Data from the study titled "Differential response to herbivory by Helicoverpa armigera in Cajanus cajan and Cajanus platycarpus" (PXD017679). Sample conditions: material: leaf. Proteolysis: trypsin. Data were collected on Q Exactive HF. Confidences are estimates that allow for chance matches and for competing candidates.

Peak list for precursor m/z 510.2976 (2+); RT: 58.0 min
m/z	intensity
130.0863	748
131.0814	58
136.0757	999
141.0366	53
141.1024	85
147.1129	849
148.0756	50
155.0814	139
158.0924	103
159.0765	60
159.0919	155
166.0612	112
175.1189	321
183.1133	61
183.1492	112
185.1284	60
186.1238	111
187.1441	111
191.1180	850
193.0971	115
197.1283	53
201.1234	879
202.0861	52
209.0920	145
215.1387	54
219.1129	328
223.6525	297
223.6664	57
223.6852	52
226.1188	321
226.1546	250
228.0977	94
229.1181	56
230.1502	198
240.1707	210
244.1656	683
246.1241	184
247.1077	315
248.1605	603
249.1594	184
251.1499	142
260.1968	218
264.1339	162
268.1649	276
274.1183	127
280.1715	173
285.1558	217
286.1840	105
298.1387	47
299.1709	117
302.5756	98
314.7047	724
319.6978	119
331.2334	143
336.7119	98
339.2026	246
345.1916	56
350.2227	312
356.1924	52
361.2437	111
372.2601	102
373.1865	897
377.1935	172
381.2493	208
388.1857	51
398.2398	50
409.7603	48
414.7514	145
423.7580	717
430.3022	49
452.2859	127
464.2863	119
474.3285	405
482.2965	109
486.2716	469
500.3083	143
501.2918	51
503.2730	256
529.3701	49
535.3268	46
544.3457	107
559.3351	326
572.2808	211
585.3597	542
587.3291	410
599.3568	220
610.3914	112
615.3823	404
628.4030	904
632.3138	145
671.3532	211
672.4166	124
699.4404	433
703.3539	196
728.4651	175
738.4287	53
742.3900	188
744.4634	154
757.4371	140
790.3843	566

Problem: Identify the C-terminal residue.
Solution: K = lysine.

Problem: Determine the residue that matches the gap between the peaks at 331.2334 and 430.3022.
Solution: The gap amounts to 99.0688; the matching residue is valine (V) at residue mass 99.0684.

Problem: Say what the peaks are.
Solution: 147.1129: y1+ | 260.1968: y2+ | 331.2334: y3+ | 430.3022: y4+ | 544.3457: y5+ | 615.3823: y6+ | 728.4651: y7+ | 130.0863: y1-NH3+ | 274.1183: b2-H2O+ | 388.1857: b3-NH3+ | 572.2808: b5-H2O+ | 671.3532: b6-H2O+ | 742.3900: b7-H2O+ | 264.1339: a2+ | 501.2918: precursor-H2O++ | 136.0757: Y immonium

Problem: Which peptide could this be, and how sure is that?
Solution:
- QYLANVALK (confident, 99%)

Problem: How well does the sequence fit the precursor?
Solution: A theoretical m/z of 510.2978 puts the error at -0.5 ppm.

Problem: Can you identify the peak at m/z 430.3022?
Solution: At m/z 430.3022 the ion is y4+, which denotes the last 4 residues (VALK), charge 1+.

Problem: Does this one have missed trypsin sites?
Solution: None.

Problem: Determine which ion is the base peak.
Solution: The signal at m/z 136.0757 is annotated Y immonium: the immonium ion of tyrosine.